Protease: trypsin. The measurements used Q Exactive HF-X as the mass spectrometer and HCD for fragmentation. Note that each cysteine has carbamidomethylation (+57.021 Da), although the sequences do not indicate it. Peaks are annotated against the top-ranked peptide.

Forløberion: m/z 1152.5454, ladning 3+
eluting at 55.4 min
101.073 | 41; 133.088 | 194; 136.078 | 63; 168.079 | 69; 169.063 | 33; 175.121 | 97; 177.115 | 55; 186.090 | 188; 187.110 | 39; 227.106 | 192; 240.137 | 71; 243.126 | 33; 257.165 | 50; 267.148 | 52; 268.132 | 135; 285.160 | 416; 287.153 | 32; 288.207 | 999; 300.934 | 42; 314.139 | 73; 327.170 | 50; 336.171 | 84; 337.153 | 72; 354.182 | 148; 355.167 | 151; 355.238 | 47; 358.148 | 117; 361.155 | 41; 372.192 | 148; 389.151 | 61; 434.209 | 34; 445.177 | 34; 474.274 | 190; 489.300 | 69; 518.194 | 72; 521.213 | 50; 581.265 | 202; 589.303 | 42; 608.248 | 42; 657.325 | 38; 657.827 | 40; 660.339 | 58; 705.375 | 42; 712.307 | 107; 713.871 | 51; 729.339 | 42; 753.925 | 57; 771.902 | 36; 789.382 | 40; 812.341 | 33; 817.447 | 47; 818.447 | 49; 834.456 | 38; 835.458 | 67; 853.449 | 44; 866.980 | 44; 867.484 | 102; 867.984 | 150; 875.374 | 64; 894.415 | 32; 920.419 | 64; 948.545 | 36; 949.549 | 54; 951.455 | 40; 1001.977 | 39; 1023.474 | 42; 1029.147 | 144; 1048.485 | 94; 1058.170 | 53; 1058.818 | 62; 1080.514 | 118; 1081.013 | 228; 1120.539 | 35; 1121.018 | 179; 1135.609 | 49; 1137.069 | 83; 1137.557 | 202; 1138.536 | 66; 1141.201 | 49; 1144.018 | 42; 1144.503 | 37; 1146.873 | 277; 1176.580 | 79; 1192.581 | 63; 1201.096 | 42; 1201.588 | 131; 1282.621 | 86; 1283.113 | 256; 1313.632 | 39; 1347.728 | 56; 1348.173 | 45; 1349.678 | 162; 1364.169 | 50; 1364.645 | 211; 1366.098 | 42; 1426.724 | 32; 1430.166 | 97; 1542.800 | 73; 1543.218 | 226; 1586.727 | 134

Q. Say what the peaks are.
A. a1 at 101.073, immonium Y at 136.078, b2-H2O at 168.079, b2-NH3 at 169.063, y1 at 175.121, b2 at 186.090, int VS at 187.110, int PE at 227.106, a3 at 257.165, b3-H2O at 267.148, b3-NH3 at 268.132, b3 at 285.160, y2 at 288.207, int SPE at 314.139, b4-H2O at 354.182, b4-NH3 at 355.167, int PEM at 358.148, b4 at 372.192, int QME at 389.151, int SPEM at 445.177, y4 at 474.274, int PEMY at 521.213, b6-NH3 at 581.265, y5 at 589.303, y11(2+) at 657.325, y11(2+) isotope at 657.827, y6 at 660.339, b7-NH3 at 712.307, y12(2+) at 713.871, b7 at 729.339, y7 at 789.382, int PEMYYQ at 812.341, b8-NH3 at 875.374, y8 at 920.419, y9 at 1048.485, y19(2+) at 1080.514, y19(2+) isotope at 1081.013, y20(2+) at 1137.069, p-NH3(3+) at 1146.873, y10 at 1176.580, y21-NH3(2+) at 1192.581, y21(2+) at 1201.096, y22(2+) at 1282.621, y22(2+) isotope at 1283.113, y11 at 1313.632, y12 at 1426.724

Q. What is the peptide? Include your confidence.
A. QGVSPEMYYQLTGTTEEDLHKQMEADADIR
Chance of being right: 0.99

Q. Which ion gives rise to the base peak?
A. The ion y2 accounts for m/z 288.207: the last 2 residues (IR), charge 1+.

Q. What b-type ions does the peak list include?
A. b2, b3, b4 and b7.